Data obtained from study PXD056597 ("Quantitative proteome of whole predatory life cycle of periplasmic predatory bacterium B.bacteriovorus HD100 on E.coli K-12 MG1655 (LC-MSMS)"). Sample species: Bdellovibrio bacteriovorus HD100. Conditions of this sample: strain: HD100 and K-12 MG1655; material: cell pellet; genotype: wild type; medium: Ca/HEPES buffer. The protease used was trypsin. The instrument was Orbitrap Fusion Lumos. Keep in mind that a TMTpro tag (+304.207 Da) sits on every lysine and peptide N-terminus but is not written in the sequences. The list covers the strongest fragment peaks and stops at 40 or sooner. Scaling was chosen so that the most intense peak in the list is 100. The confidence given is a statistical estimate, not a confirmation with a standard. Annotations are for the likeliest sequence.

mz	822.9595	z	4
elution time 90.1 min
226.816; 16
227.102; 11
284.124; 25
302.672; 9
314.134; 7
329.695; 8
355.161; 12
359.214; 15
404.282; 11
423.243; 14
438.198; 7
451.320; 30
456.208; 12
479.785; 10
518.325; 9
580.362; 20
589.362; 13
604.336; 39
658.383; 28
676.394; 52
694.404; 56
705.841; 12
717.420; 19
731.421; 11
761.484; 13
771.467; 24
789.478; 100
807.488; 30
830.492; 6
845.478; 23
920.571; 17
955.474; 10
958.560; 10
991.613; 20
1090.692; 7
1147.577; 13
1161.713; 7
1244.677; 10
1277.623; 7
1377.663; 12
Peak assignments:
y1 +K: 451.320
y2 +E: 580.362
y3 +N: 694.404
y4 +I: 807.488
y5 +L: 920.571
y6 +A: 991.613
y8 +AV: 1161.713
b1 +V: 404.282
b2 +N: 518.325
b3 +A: 589.362
b4 +S: 676.394
b5 +L: 789.478
b10: 1244.677
b4-H2O: 658.383
b5-H2O: 771.467
a5: 761.484
internal PE: 227.102
internal PEG: 284.124
internal TPD: 314.134
internal PEGA: 355.161
internal PEGAT: 456.208
Candidate peptides:
1. VNASLPEGATPDTVTLEQAVALINEK [near certain, 99%]
Mods: only the fixed ones | Elemental formula: C132[13C]14H244N32[15N]4O48 | Theoretical neutral mass: 3287.8110 Da | Bond coverage: 13 of 25 | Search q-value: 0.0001
Likely co-fragmented peptide: GNQLQLMTESDDVMQALIR, charge 3, m/z 822.76; its peaks: b3 604.336, b4 717.420, y6 731.421, y7 830.492, b5 845.478, b6 958.560, y10 1147.577, y12 1377.663